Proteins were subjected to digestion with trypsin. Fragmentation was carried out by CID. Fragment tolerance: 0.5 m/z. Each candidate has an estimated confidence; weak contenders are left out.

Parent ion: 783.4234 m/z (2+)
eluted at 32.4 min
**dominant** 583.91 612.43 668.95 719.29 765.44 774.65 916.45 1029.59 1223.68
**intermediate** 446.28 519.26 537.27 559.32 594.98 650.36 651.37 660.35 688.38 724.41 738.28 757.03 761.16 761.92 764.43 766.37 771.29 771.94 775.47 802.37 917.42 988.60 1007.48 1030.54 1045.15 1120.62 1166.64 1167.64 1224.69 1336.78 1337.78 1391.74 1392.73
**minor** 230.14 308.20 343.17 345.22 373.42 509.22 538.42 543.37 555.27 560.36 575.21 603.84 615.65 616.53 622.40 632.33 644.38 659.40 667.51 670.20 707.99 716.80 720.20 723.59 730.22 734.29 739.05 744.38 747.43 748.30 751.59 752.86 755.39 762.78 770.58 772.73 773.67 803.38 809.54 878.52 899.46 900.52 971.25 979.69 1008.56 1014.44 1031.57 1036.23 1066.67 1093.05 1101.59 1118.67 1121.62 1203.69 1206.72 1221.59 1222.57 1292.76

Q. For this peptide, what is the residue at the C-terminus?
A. That is arginine (R).

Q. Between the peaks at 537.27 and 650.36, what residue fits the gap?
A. The gap is 113.09, which matches leucine or isoleucine (L/I), residue mass 113.08.

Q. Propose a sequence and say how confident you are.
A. TQIGHLNNELTAVR (confident)

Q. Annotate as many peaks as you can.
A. 345.22 -> y3 +AVR | 446.28 -> y4 +T | 559.32 -> y5 +L | 688.38 -> y6 +E | 802.37 -> y7 +N | 916.45 -> y8 +N | 1029.59 -> y9 +L | 1166.64 -> y10 +H | 583.91 -> y10++ | 1223.68 -> y11 +G | 612.43 -> y11++ | 1336.78 -> y12 +I | 668.95 -> y12++ | 230.14 -> b2 +TQ | 343.17 -> b3 +I | 537.27 -> b5 +GH | 650.36 -> b6 +L | 764.43 -> b7 +N | 878.52 -> b8 +N | 1007.48 -> b9 +E | 1120.62 -> b10 +L | 1221.59 -> b11 +T | 1292.76 -> b12 +A | 1391.74 -> b13 +V | 899.46 -> y8-NH3 | 1206.72 -> y11-NH3 | 519.26 -> b5-H2O | 632.33 -> b6-H2O | 747.43 -> b7-NH3 | 1203.69 -> b11-H2O | 509.22 -> a5 | 622.40 -> a6 | 774.65 -> precursor-H2O++ | 538.42 -> b5 13C | 560.36 -> y5 13C | 651.37 -> b6 13C | 803.38 -> y7 13C | 900.52 -> y8-NH3 13C | 917.42 -> y8 13C | 1008.56 -> b9 13C | 1030.54 -> y9 13C | 1121.62 -> b10 13C | 1167.64 -> y10 13C | 1222.57 -> b11 13C | 1224.69 -> y11 13C | 1337.78 -> y12 13C | 1392.73 -> b13 13C